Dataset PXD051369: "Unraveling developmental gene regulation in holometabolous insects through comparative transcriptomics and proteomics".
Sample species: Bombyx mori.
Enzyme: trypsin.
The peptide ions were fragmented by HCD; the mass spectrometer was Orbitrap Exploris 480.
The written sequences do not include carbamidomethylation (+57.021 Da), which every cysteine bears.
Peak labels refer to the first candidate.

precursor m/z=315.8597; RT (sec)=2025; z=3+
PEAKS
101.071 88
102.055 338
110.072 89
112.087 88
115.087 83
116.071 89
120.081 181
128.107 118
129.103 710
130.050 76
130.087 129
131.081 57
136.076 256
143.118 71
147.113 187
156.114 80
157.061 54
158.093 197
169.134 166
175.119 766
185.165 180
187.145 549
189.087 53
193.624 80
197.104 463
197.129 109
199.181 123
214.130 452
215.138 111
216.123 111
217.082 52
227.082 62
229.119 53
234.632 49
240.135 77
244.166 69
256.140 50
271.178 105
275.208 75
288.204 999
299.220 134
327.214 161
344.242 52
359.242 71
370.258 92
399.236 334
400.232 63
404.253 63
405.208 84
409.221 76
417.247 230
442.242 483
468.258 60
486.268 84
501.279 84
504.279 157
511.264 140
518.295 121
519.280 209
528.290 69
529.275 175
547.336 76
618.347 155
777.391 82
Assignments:
Imm-E	102.06
y1-H2O	129.10
y1-NH3	130.09
y1	147.11
a2	187.15
y3-H2O++	193.62
b2-H2O	197.13
b2	215.14
y2	275.21
b7++	400.23
y3	404.25
y4	519.28
y5	618.35
Likeliest peptide: TILVDEKK
Probability correct: 99%
Could also be: none in contention
Mods: none; Molecular formula: C42H76N10O14; Calculated monoisotopic mass: 944.5542 Da; Explained intensity: 25%; Backbone bonds with an ion: 6 of 7; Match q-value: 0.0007; Residues whose order the peaks leave open: T1-I2